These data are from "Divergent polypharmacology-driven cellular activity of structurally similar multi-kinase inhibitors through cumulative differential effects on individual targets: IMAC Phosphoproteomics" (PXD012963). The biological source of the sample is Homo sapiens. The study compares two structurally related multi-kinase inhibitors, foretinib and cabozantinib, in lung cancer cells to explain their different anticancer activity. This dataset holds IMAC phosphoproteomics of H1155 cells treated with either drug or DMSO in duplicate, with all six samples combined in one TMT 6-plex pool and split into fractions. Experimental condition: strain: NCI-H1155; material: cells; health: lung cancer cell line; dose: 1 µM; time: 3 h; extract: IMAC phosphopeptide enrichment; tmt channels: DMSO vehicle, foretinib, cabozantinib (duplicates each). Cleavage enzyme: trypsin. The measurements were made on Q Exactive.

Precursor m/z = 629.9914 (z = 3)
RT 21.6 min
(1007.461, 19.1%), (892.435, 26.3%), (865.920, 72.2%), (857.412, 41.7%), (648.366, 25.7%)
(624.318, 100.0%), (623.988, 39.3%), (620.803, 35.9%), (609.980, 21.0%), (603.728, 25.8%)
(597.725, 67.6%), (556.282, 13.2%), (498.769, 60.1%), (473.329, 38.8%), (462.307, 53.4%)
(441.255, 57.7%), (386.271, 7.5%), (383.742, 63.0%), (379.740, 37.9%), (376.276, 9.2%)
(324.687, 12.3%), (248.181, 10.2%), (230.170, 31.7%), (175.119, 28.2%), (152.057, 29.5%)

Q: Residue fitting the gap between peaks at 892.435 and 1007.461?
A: The gap is 115.026, which matches aspartate (D), residue mass 115.027.

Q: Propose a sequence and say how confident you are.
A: {"[TMT6plex]-RFDEDDDK[TMT6plex]SFR": 0.99}

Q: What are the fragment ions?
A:
m/z 175.119: y1
m/z 383.742: y4^2+
m/z 441.255: y5^2+
m/z 498.769: y6^2+
m/z 556.282: y7^2+
m/z 620.803: y8^2+
m/z 386.271: b1
m/z 648.366: b3
m/z 324.687: b3^2+
m/z 892.435: b5
m/z 1007.461: b6
m/z 623.988: prec-18^3+
m/z 624.318: prec-17^3+
m/z 230.170: intact tag

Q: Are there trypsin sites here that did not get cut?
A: 2 found, after R1 and K8.